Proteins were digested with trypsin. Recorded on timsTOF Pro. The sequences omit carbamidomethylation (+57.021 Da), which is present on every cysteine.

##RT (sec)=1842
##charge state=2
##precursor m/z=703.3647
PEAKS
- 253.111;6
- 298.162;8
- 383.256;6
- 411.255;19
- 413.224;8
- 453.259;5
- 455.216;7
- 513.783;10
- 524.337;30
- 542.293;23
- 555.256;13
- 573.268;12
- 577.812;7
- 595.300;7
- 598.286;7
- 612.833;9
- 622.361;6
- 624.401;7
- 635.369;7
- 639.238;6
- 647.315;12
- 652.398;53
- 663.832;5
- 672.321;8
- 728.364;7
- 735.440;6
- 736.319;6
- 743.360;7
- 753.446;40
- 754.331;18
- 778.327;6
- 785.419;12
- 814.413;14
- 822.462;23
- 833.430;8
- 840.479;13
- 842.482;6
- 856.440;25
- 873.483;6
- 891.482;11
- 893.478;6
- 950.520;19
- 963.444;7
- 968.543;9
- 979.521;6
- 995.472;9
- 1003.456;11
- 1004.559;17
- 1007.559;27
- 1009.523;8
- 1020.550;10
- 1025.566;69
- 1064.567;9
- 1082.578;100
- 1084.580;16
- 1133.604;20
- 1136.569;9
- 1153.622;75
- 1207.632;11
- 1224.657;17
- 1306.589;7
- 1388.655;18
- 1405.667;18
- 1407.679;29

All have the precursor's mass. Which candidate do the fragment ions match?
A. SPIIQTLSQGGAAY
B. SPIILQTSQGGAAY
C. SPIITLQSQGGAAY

It is B, SPIILQTSQGGAAY. The b and y ion matches total 9 for A, 12 for B and 9 for C.

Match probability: 98%
Annotation: 754.331: y8, 995.472: y10, 411.255: b4, 524.337: b5, 652.398: b6, 753.446: b7, 840.479: b8, 968.543: b9, 1025.566: b10, 1082.578: b11, 1153.622: b12, 1224.657: b13, 736.319: y8-H2O, 635.369: b6-NH3, 735.440: b7-H2O, 822.462: b8-H2O, 950.520: b9-H2O, 1007.559: b10-H2O, 1064.567: b11-H2O, 1136.569: b12-NH3, 1207.632: b13-NH3, 624.401: a6